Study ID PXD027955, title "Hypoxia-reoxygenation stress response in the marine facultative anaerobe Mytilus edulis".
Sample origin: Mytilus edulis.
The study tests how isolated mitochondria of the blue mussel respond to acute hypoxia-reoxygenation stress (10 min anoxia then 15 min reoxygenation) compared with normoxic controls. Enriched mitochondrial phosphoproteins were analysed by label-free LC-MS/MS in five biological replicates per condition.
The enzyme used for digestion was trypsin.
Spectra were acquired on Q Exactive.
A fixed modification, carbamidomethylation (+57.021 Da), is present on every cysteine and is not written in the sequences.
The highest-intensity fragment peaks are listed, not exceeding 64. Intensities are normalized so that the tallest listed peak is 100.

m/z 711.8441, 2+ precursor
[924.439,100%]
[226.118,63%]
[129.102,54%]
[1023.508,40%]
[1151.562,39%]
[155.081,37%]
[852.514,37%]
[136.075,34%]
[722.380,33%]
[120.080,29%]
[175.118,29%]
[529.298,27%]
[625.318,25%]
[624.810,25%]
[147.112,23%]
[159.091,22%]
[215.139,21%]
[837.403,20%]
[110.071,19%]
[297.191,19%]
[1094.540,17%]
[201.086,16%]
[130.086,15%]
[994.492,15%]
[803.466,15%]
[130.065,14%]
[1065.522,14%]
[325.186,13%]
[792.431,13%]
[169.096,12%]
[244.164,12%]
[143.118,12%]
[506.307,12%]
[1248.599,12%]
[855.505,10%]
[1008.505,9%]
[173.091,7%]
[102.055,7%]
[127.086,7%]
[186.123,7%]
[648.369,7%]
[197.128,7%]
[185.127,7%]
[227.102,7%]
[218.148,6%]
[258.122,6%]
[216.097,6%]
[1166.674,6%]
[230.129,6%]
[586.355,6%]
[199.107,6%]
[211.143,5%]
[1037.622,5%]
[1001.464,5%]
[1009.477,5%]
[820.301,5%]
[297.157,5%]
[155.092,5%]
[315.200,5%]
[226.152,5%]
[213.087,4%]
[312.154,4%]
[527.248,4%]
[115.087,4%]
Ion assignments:
924.44 → y8
226.12 → internal-PGA
1023.51 → y9
1151.56 → y11
722.38 → y6
120.08 → immonium F
175.12 → y1
624.81 → y12++
837.40 → y7
1094.54 → y10
325.19 → internal-PGAV
506.31 → y4
102.06 → immonium E
527.25 → internal-PGAVSD
Peptide: SSPGAVSDSEAFLR
Match probability: 99%
Lower-ranked matches: nothing close
Elemental formula: C60H95N17O23
Calculated monoisotopic mass: 1421.6787 Da
Error: -3.5 ppm
Matched intensity: 40%
Neutral mass: 1421.674 Da